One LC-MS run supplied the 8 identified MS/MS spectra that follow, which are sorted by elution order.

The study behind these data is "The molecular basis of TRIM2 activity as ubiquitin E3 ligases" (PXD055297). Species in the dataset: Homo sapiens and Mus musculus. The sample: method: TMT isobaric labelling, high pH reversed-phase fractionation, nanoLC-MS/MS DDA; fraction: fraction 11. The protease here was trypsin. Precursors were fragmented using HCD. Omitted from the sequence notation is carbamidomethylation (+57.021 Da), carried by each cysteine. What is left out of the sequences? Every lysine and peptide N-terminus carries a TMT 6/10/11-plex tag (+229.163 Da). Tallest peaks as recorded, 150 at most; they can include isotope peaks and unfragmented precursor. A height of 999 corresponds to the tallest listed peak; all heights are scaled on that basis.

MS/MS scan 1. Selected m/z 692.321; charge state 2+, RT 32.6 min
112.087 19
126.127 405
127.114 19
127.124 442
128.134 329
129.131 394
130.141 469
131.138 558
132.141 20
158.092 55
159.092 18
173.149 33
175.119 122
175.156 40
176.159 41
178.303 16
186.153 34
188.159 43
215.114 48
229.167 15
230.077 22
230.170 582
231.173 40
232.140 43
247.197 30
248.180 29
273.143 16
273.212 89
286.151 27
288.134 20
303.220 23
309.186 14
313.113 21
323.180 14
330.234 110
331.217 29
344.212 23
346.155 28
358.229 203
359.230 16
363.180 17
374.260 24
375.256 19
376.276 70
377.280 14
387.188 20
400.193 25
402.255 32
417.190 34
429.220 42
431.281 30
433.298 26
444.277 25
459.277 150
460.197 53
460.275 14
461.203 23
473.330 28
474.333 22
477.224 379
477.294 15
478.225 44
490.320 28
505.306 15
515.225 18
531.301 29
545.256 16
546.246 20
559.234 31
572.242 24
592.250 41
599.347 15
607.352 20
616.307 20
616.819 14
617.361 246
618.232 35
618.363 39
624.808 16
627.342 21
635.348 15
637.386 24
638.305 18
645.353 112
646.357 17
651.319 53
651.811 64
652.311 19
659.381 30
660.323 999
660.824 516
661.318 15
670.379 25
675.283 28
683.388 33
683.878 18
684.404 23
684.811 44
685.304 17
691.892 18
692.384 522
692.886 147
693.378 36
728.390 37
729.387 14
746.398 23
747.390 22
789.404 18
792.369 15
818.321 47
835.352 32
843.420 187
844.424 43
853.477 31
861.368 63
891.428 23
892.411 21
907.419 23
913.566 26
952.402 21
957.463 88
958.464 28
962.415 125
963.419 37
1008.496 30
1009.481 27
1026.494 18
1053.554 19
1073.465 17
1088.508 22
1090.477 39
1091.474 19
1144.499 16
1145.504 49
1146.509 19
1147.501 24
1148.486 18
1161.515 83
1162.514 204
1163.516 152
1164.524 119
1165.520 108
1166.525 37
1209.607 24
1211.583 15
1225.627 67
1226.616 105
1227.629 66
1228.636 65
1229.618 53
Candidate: QTWM(ox)DNMGR
Match probability: 99%
Fragment ions: 660.323 = precursor-CH4SO++, 230.170 = tag ion, 131.138 = reporter, 660.824 = precursor-CH4SO++ M+1, 130.141 = reporter, 127.124 = reporter, 126.127 = reporter, 129.131 = reporter, 477.224 = y4, 128.134 = reporter, 617.361 = a3, 358.229 = b1, 843.420 = b5-CH4SO, 459.277 = b2, 962.415 = y8-CH4SO, 175.119 = y1, 645.353 = b3, 330.234 = a1, 957.463 = b6-CH4SO, 861.368 = y7-CH4SO, 158.092 = y1-NH3, 460.197 = y4-NH3, 215.114 = y2-NH3, 478.225 = y4 M+1, 232.140 = y2, 844.424 = b5-CH4SO M+1, 592.250 = y5, 231.173 = tag ion M+1, 618.363 = a3 M+1, 963.419 = y8-CH4SO M+1, 728.390 = b4-CH4SO, 431.281 = a2, 346.155 = y3-NH3, 958.464 = b6-CH4SO M+1, 675.283 = y6-CH4SO, 907.419 = b5, 461.203 = y4-NH3 M+1, 1088.508 = b7-CH4SO, 627.342 = b3-H2O, 132.141 = reporter M+1, 112.087 = imm. R-NH3, 159.092 = imm. W, 363.180 = y3, 646.357 = b3 M+1, 359.230 = b1 M+1

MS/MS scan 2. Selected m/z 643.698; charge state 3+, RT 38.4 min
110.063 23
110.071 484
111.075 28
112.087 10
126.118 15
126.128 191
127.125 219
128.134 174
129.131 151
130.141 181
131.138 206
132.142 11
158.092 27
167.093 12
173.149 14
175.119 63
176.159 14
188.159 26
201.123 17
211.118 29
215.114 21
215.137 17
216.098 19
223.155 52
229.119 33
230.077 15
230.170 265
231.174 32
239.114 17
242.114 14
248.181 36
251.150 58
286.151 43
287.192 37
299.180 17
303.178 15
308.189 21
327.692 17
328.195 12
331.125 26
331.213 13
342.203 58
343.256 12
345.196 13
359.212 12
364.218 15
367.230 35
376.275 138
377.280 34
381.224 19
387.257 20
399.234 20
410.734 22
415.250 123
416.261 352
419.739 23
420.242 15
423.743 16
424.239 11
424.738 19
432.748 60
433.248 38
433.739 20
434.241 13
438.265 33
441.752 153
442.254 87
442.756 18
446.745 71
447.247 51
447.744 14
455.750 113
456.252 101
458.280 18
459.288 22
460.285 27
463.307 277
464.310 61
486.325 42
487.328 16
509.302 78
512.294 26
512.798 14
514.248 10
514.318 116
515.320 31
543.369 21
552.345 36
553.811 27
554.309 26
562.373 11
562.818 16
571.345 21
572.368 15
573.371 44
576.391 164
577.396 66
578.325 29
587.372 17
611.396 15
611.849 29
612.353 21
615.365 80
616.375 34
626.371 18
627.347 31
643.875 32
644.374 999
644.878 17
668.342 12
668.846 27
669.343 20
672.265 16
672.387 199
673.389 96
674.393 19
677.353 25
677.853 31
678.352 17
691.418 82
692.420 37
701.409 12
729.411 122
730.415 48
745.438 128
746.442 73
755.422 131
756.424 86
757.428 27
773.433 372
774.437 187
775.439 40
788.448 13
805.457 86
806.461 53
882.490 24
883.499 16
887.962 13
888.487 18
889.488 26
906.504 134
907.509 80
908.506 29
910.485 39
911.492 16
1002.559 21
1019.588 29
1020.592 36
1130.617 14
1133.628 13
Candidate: GQVTGTHLTNDISK
Match probability: 99%
Fragment ions: 110.071 = imm. H, 773.433 = b6, 463.307 = y2, 230.170 = tag ion, 127.125 = reporter, 131.138 = reporter, 672.387 = b5, 126.128 = reporter, 774.437 = b6 M+1, 130.141 = reporter, 128.134 = reporter, 576.391 = y3, 129.131 = reporter, 376.275 = y1, 906.504 = y6, 755.422 = b6-H2O, 745.438 = a6, 415.250 = b2, 514.318 = b3, 455.750 = b7++, 456.252 = b7++ M+1, 673.389 = b5 M+1, 805.457 = y5, 756.424 = b6-H2O M+1, 691.418 = y4, 907.509 = y6 M+1, 615.365 = b4, 746.442 = a6 M+1, 446.745 = b7-H2O++, 577.396 = y3 M+1, 464.310 = y2 M+1, 251.150 = internal-HL, 806.461 = y5 M+1, 223.155 = y2-H2O++, 447.247 = b7-H2O++ M+1, 486.325 = a3, 775.439 = b6 M+2, 910.485 = b7, 287.192 = b1, 692.420 = y4 M+1, 1020.592 = y7 M+1, 377.280 = y1 M+1, 229.119 = internal-DI, 231.174 = tag ion M+1, 677.853 = b11++ M+1, 515.320 = b3 M+1, 211.118 = internal-TH-CO, 908.506 = y6 M+2, 1019.588 = y7, 111.075 = imm. H M+1, 757.428 = b6-H2O M+2, 553.811 = b9-H2O++, 889.488 = y6-NH3, 512.294 = b8++, 331.125 = internal-TND, 554.309 = b9-H2O++ M+1, 677.353 = b11++, 1002.559 = y7-NH3, 387.257 = a2, 216.098 = internal-TN, 674.393 = b5 M+2, 215.137 = internal-LT, 239.114 = internal-TH, 678.352 = b11++ M+2, 587.372 = a4, 201.123 = internal-VT, 487.328 = a3 M+1, 911.492 = b7 M+1, 562.818 = b9++, 126.118 = reporter, 230.077 = internal-ND, 512.798 = b8++ M+1, 668.342 = b11-H2O++, 132.142 = reporter M+1

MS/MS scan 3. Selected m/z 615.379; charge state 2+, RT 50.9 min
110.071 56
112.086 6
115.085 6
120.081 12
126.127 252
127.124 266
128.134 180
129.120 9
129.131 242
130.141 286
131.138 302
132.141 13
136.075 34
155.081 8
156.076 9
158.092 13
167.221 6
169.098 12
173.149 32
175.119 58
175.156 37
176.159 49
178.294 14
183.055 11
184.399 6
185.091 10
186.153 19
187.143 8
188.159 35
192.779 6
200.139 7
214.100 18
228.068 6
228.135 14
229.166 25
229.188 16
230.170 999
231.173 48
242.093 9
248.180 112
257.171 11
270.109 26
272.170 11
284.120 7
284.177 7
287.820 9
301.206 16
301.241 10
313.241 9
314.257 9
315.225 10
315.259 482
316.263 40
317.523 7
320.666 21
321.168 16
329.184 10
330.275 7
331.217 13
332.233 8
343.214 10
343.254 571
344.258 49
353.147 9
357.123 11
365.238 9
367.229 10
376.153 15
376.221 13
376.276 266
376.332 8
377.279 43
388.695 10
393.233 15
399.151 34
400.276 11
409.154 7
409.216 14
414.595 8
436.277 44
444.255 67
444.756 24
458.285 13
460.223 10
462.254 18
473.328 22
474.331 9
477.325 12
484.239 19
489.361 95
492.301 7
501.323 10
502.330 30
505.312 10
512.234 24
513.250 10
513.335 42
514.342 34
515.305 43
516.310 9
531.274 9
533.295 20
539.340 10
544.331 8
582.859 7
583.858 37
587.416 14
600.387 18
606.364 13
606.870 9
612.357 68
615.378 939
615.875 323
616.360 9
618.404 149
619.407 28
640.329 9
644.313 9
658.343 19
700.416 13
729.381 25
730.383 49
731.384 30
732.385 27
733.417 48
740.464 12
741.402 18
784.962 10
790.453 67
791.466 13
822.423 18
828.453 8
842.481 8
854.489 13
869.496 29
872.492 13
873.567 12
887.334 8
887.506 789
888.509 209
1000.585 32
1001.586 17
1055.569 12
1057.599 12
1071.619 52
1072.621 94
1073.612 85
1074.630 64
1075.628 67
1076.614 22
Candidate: IPGDELK
Match probability: 98%
Fragment ions: 230.170 = tag ion, 615.378 = precursor++, 887.506 = y6, 343.254 = b1, 315.259 = a1, 615.875 = precursor++ M+1, 131.138 = reporter, 130.141 = reporter, 127.124 = reporter, 376.276 = y1, 126.127 = reporter, 129.131 = reporter, 888.509 = y6 M+1, 128.134 = reporter, 618.404 = y3, 489.361 = y2, 612.357 = b4, 790.453 = y5, 444.255 = y6++, 344.258 = b1 M+1, 231.173 = tag ion M+1, 377.279 = y1 M+1, 316.263 = a1 M+1, 399.151 = internal-PGDE, 869.496 = y6-H2O, 619.407 = y3 M+1, 270.109 = internal-PGD, 512.234 = internal-PGDEL, 444.756 = y6++ M+1, 741.402 = b5, 600.387 = y3-H2O, 854.489 = b6, 132.141 = reporter M+1, 155.081 = internal-PG

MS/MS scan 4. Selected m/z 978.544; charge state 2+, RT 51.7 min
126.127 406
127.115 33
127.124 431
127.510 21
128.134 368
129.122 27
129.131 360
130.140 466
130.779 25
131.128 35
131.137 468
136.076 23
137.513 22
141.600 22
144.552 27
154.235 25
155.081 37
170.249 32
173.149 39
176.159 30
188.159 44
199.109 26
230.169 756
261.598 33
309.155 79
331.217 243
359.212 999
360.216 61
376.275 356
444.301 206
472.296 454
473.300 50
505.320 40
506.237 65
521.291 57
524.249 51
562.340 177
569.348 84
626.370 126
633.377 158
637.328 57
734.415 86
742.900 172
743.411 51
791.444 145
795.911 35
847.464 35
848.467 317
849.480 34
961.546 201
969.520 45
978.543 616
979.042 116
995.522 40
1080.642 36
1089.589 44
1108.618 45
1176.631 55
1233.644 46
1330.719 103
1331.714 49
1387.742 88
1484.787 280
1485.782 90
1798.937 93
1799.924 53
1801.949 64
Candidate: ELPGPGSQLGGTAGEK
Match probability: 99%
Fragment ions: 359.212 = b1, 230.169 = tag ion, 978.543 = precursor++, 131.137 = reporter, 130.140 = reporter, 472.296 = b2, 127.124 = reporter, 126.127 = reporter, 128.134 = reporter, 129.131 = reporter, 376.275 = y1, 848.467 = y7, 1484.787 = y14, 331.217 = a1, 444.301 = a2, 961.546 = y8, 562.340 = y3, 742.900 = y14++, 633.377 = y4, 791.444 = y6, 626.370 = b4, 979.042 = precursor++ M+1, 1330.719 = y12, 1485.782 = y14 M+1, 1387.742 = y13, 734.415 = y5, 569.348 = b3, 309.155 = internal-PGPG, 360.216 = b1 M+1, 1176.631 = y10, 473.300 = b2 M+1, 1331.714 = y12 M+1, 1233.644 = y11, 1108.618 = b9, 995.522 = b8, 505.320 = y2, 155.081 = internal-PG

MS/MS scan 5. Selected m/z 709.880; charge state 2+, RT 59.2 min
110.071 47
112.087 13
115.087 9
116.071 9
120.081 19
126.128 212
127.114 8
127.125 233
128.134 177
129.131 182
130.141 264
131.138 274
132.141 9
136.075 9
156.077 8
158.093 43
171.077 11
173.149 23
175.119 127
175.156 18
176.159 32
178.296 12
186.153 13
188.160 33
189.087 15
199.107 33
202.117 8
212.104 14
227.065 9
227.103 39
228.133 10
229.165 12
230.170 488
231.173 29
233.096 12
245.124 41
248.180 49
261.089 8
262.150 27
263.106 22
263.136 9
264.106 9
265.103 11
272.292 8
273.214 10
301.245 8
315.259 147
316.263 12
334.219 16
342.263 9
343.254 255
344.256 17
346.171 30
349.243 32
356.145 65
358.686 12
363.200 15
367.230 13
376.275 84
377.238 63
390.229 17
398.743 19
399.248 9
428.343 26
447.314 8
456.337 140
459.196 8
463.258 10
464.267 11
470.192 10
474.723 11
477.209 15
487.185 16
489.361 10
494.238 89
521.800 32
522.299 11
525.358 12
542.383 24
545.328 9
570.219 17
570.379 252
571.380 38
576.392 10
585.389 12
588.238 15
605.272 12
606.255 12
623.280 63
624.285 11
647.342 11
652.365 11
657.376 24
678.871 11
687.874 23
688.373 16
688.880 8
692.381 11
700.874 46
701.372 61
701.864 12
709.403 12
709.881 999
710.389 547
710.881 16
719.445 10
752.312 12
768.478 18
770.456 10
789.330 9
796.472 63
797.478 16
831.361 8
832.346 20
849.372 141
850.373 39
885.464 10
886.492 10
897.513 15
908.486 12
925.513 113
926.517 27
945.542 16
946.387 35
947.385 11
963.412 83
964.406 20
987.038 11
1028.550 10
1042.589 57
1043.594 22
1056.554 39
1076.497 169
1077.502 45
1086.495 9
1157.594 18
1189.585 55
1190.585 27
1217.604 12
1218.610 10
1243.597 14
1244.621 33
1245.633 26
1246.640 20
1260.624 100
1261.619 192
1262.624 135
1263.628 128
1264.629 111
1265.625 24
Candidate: LLNPEEMTSR
Match probability: 99%
Fragment ions: 230.170 = tag ion, 131.138 = reporter, 130.141 = reporter, 343.254 = b1, 570.379 = b3, 127.125 = reporter, 126.128 = reporter, 129.131 = reporter, 128.134 = reporter, 1076.497 = y9, 315.259 = a1, 849.372 = y7, 456.337 = b2, 175.119 = y1, 925.513 = b6, 494.238 = y4, 963.412 = y8, 356.145 = internal-PEE, 623.280 = y5, 796.472 = b5, 701.372 = precursor-NH3++, 700.874 = precursor-H2O++, 1077.502 = y9 M+1, 158.093 = y1-NH3, 245.124 = y2-NH3, 227.103 = internal-PE, 850.373 = y7 M+1, 1056.554 = b7, 571.380 = b3 M+1, 946.387 = y8-NH3, 199.107 = internal-PE-CO, 1244.621 = b9, 346.171 = y3-NH3, 231.173 = tag ion M+1, 262.150 = y2, 926.517 = b6 M+1, 428.343 = a2, 1245.633 = b9 M+1, 542.383 = a3, 1246.640 = b9 M+2, 832.346 = y7-NH3, 1157.594 = b8, 768.478 = a5, 344.256 = b1 M+1, 487.185 = internal-PEEM, 797.478 = b5 M+1, 189.087 = internal-TS, 477.209 = y4-NH3, 363.200 = y3, 212.104 = internal-NP, 112.087 = imm. R-NH3, 605.272 = y5-H2O, 233.096 = internal-MT, 316.263 = a1 M+1, 606.255 = y5-NH3, 752.312 = y6, 908.486 = b6-NH3, 947.385 = y8-NH3 M+1, 624.285 = y5 M+1, 171.077 = internal-TS-H2O, 228.133 = internal-LN, 132.141 = reporter M+1, 831.361 = y7-H2O, 261.089 = internal-EM

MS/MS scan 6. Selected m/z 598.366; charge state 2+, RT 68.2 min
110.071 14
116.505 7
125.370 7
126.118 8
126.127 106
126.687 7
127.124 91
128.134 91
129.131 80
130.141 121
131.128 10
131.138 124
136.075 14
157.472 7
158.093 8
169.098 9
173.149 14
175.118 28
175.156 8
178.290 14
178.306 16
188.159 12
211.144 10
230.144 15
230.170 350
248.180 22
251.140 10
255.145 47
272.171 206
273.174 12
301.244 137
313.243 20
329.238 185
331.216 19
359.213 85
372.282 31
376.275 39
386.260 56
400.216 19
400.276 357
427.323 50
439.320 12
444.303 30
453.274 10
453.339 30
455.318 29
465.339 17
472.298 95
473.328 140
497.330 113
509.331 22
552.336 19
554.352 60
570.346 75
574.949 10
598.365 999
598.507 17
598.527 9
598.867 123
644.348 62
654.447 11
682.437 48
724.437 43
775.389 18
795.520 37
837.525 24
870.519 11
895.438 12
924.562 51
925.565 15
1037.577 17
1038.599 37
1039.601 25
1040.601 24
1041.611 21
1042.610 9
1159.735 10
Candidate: EIPLLEPR
Match probability: 98%
Fragment ions: 598.365 = precursor++, 230.170 = tag ion, 272.171 = y2, 131.138 = reporter, 598.867 = precursor++ M+1, 130.141 = reporter, 126.127 = reporter, 472.298 = b2, 127.124 = reporter, 128.134 = reporter, 359.213 = b1, 129.131 = reporter, 924.562 = b6, 682.437 = b4, 255.145 = y2-NH3, 724.437 = y6, 795.520 = b5, 444.303 = a2, 175.118 = y1, 837.525 = y7, 331.216 = a1, 925.565 = b6 M+1, 273.174 = y2 M+1, 453.274 = internal-PLLE, 158.093 = y1-NH3, 126.118 = reporter

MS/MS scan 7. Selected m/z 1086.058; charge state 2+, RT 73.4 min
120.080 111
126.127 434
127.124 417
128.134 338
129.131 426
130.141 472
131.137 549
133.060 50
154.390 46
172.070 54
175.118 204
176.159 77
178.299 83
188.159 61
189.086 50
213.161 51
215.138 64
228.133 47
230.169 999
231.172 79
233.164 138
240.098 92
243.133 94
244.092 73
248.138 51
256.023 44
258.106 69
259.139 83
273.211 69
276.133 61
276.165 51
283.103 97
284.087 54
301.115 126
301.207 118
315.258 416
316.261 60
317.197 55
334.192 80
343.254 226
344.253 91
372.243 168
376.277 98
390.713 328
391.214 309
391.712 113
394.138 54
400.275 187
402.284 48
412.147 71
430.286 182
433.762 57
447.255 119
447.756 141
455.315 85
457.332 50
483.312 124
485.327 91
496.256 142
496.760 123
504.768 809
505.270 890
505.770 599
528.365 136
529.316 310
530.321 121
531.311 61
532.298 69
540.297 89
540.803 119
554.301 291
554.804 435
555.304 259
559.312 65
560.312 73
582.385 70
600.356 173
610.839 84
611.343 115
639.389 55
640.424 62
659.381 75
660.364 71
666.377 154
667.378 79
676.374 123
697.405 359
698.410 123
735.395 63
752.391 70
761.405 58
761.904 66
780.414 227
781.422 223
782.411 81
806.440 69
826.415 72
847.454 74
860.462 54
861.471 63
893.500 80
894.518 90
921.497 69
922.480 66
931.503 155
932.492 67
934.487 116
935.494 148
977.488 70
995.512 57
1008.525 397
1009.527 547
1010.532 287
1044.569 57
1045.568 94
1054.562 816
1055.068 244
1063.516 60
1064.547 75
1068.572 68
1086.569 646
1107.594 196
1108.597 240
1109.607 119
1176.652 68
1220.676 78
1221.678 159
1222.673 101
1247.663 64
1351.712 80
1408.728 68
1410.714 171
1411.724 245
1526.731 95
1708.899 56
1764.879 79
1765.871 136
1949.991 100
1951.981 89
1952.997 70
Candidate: IGM(ox)VDYALESGGASVISTR
Match probability: 90%
Fragment ions: 230.169 = tag ion, 131.137 = reporter, 130.141 = reporter, 126.127 = reporter, 129.131 = reporter, 127.124 = reporter, 315.258 = a1, 697.405 = b5-CH4SO, 128.134 = reporter, 1411.724 = y14 M+1, 1108.597 = b8, 343.254 = b1, 175.118 = y1, 400.275 = b2, 1410.714 = y14, 931.503 = b7-CH4SO, 1765.871 = y18-CH4SO M+1, 483.312 = b3-CH4SO, 698.410 = b5-CH4SO M+1, 1109.607 = b8 M+1, 934.487 = y10, 259.139 = y2-NH3, 1764.879 = y18-CH4SO, 231.172 = tag ion M+1, 847.454 = y9, 977.488 = b7-H2O, 1247.663 = y13, 1063.516 = y11, 316.261 = a1 M+1, 761.405 = b5, 995.512 = b7, 276.165 = y2

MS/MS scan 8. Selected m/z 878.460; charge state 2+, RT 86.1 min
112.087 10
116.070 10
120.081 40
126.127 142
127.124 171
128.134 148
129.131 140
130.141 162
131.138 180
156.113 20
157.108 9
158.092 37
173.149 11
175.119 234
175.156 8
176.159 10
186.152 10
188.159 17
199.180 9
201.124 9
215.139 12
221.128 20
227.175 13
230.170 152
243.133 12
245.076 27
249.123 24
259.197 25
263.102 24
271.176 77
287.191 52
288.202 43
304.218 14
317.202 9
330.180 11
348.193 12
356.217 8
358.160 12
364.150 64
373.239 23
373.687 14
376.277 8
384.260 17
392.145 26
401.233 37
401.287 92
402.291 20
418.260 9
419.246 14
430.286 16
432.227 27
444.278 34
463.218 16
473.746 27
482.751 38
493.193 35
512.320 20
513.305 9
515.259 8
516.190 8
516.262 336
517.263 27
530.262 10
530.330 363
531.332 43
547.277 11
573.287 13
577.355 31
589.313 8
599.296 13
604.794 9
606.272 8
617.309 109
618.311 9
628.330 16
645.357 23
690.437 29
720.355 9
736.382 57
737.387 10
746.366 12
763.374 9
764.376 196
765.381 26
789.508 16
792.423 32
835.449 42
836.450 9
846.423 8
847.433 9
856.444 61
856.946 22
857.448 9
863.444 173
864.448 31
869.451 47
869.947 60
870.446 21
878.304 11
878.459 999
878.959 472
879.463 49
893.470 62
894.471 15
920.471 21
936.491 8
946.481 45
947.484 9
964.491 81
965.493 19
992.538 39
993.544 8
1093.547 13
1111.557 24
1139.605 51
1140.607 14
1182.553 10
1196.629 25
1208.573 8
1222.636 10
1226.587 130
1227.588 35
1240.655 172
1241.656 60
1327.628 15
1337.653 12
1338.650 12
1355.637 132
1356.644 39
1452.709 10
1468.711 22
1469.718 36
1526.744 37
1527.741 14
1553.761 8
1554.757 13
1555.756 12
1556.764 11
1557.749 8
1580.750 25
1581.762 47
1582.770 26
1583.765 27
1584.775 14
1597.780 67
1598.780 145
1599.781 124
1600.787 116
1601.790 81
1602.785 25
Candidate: GNDTFVTFDEILR
Match probability: 99%
Fragment ions: 878.459 = precursor++, 878.959 = precursor++ M+1, 530.330 = y4, 516.262 = b3, 175.119 = y1, 764.376 = b5, 131.138 = reporter, 863.444 = b6, 1240.655 = y10, 127.124 = reporter, 130.141 = reporter, 230.170 = tag ion, 128.134 = reporter, 126.127 = reporter, 129.131 = reporter, 1355.637 = b10, 1226.587 = b9, 617.309 = b4, 401.287 = y3, 964.491 = b7, 271.176 = y2-NH3, 364.150 = internal-DTF, 893.470 = y7, 1241.656 = y10 M+1, 869.947 = precursor-NH3++, 736.382 = a5, 287.191 = b1, 1139.605 = y9, 879.463 = precursor++ M+2, 869.451 = precursor-H2O++, 946.481 = b7-H2O, 288.202 = y2, 531.332 = y4 M+1, 835.449 = a6, 120.081 = imm. F, 1356.644 = b10 M+1, 992.538 = y8, 401.233 = b2, 158.092 = y1-NH3, 1469.718 = y12, 1227.588 = b9 M+1, 493.193 = internal-TFDE, 792.423 = y6, 864.448 = b6 M+1, 245.076 = internal-DE, 517.263 = b3 M+1, 765.381 = b5 M+1, 392.145 = internal-FDE, 259.197 = a1, 263.102 = internal-FD, 249.123 = internal-TF, 1111.557 = b8, 645.357 = y5, 373.239 = a2, 1468.711 = b11, 870.446 = precursor-NH3++ M+1, 402.291 = y3 M+1, 221.128 = internal-TF-CO, 512.320 = y4-H2O, 965.493 = b7 M+1, 384.260 = y3-NH3, 628.330 = y5-NH3, 463.218 = internal-DTFV, 894.471 = y7 M+1, 1327.628 = a10, 1140.607 = y9 M+1, 1093.547 = b8-H2O, 227.175 = internal-IL, 599.296 = b4-H2O, 348.193 = internal-TFV, 243.133 = internal-EI, 1338.650 = y11-NH3, 215.139 = internal-EI-CO, 358.160 = internal-DEI, 746.366 = b5-H2O, 330.180 = internal-TFV-H2O, 737.387 = a5 M+1, 1452.709 = y12-NH3, 1222.636 = y10-H2O, 112.087 = imm. R-NH3, 199.180 = internal-IL-CO, 157.108 = y1-H2O, 201.124 = internal-VT, 513.305 = y4-NH3, 947.484 = b7-H2O M+1, 847.433 = b6-NH3 M+1, 618.311 = b4 M+1, 836.450 = a6 M+1, 993.544 = y8 M+1, 1208.573 = b9-H2O, 846.423 = b6-NH3, 589.313 = a4, 356.217 = internal-EIL, 936.491 = a7